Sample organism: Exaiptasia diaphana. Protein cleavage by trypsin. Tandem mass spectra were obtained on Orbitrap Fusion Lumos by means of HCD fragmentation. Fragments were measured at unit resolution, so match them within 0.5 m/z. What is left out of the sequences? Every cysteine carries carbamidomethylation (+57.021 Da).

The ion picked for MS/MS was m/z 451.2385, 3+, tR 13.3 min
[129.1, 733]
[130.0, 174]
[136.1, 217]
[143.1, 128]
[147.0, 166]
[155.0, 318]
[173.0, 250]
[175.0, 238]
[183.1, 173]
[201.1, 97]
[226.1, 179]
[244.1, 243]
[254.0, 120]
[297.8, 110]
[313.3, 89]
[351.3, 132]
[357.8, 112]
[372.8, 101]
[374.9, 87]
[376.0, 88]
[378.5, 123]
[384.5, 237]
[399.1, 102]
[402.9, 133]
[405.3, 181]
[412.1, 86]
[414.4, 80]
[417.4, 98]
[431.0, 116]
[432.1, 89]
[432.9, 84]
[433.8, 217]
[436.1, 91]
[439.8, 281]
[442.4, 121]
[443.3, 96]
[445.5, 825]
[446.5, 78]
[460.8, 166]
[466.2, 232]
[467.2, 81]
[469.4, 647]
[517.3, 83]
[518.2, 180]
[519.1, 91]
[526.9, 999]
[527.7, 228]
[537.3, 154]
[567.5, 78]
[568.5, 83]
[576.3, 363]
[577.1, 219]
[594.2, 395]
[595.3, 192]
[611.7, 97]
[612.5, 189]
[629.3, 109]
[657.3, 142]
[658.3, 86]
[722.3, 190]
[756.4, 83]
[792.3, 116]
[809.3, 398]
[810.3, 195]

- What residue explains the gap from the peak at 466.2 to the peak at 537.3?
  The step is 71.1; alanine (A) has residue mass 71.0 and matches it.

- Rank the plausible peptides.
  EAVDKSQGAYKR
P(correct): 99%

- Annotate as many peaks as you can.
  imm(Y) 136.1 | a2 173.0 | y1 175.0 | b2 201.1 | y7 2+ 405.3 | parent-H2O 3+ 445.5 | y3 466.2 | y3 isotope 467.2 | y8 2+ 469.4 | y9 2+ 526.9 | y4 537.3 | y10-H2O 2+ 567.5 | y10 2+ or y5-H2O 576.3 | y5 594.2 | y5 isotope 595.3 | y6 722.3 | y7 809.3 | y7 isotope 810.3

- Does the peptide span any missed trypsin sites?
  2 found, after K5 and K11.

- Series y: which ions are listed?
  y1, y3, y4, y5, y6, y7, y8 and y9.

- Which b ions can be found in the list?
  b2.